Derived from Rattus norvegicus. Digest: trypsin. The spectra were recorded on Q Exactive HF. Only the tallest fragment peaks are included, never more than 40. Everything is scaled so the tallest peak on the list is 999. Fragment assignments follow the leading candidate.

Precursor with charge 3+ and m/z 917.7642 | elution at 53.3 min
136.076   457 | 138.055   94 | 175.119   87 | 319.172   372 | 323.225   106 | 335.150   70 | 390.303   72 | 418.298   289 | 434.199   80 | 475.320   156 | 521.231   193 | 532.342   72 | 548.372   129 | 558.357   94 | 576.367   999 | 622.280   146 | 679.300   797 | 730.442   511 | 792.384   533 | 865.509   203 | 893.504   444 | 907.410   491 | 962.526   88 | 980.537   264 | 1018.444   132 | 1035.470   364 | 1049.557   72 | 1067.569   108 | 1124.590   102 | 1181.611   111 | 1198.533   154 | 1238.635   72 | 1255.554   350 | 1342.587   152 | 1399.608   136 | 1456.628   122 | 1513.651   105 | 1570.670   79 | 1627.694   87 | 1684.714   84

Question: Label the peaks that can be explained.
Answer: 175.119 y1 +R, 319.172 y3 +SG, 434.199 y4 +D, 521.231 y5 +S, 622.280 y6 +T, 679.300 y7 +G, 792.384 y8 +L, 907.410 y9 +D, 1035.470 y10 +Q, 1198.533 y11 +Y, 1255.554 y12 +G, 1342.587 y13 +S, 1399.608 y14 +G, 1456.628 y15 +G, 1513.651 y16 +G, 1570.670 y17 +G, 1627.694 y18 +G, 1684.714 y19 +G, 418.298 b1 +(+304.21)-I, 475.320 b2 +G, 576.367 b3 +T, 730.442 b5 +PG, 893.504 b6 +Y, 980.537 b7 +S, 1067.569 b8 +S, 1124.590 b9 +G, 1181.611 b10 +G, 1238.635 b11 +G, 1018.444 y10-NH3, 558.357 b3-H2O, 962.526 b7-H2O, 1049.557 b8-H2O, 390.303 a1, 548.372 a3, 865.509 a6, 136.076 imm. Y

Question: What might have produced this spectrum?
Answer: (+304.21)-IGTPGYSSGGGGGGSGYQDLGTSDSGR
Reliability: very high
Alternative assignments: nothing close

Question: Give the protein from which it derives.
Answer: Leucine zipper putative tumor suppressor 3 (Lzts3, Q8K1Q4), residues 284 to 310 (other genes whose proteins hold it: 1).